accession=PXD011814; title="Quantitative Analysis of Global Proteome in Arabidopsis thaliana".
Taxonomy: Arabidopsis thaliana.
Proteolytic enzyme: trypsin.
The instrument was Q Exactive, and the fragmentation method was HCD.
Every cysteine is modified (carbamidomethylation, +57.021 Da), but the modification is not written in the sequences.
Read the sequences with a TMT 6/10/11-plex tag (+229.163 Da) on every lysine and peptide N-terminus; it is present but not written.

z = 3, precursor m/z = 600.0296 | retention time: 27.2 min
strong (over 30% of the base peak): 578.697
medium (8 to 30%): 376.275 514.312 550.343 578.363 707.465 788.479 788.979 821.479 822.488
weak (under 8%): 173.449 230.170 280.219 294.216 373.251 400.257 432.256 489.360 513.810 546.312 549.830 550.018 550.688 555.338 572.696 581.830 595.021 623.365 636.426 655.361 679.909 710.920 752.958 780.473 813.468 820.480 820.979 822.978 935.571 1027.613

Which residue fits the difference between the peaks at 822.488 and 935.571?
Here the gap is 113.083, a match for leucine or isoleucine (L/I) with its residue mass of 113.084.

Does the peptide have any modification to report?
Yes, modified as follows: oxidation on M2.

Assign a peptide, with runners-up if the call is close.
KM(+15.99)ELDAFLK, probability 99%

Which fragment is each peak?
m/z 230.17: intact tag
m/z 294.22: b1++
m/z 376.28: y1
m/z 432.26: b3++
m/z 489.36: y2
m/z 546.31: b5++
m/z 578.70: precursor-CH4SO+++
m/z 581.83: b6++
m/z 636.43: y3
m/z 655.36: b7++
m/z 707.47: y4
m/z 822.49: y5
m/z 935.57: y6
m/z 1027.61: b5-CH4SO

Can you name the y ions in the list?
y1, y2, y3, y4, y5 and y6.

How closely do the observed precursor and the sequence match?
The calculated value is m/z 600.0299, and the resulting error is -0.5 ppm.

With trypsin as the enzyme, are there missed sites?
The peptide has 1, after K1.